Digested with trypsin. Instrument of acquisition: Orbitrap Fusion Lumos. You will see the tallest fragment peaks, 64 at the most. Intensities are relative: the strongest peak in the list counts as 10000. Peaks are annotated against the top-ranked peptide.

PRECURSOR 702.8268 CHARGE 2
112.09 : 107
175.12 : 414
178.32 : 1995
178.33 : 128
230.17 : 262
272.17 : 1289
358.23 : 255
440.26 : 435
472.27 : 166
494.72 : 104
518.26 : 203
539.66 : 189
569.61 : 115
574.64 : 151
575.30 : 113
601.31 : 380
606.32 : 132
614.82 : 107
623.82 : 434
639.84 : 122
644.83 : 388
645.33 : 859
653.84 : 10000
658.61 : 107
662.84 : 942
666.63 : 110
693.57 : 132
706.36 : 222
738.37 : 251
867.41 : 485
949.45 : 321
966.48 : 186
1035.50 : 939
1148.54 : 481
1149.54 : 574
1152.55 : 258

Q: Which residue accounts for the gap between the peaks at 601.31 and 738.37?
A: The gap equals 137.06 and corresponds to histidine (H), which has a residue mass of 137.06.

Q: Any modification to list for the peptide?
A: Yes: a TMT 6/10/11-plex tag on the N-terminus and phosphorylation on S7.

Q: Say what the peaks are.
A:
| m/z | ion |
|---|---|
| 175.12 | y1 |
| 272.17 | y2 |
| 358.23 | b1 |
| 472.27 | b2 |
| 601.31 | b3 |
| 738.37 | b4 |
| 867.41 | b5 |
| 966.48 | b6 |
| 440.26 | y4-H3PO4 |
| 706.36 | y6-H3PO4 |
| 1035.50 | b7-H3PO4 |
| 518.26 | b7-H3PO4++ |
| 653.84 | precursor-H3PO4++ |
| 112.09 | immonium R-NH3 |
| 230.17 | cleaved tag |

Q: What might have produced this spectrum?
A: [+229.1629]-QNEHEVS[+79.9663]PR
Conf.: almost certain

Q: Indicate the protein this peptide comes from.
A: Palmdelphin (Palmd, Q9JHU2), residues 358 to 366.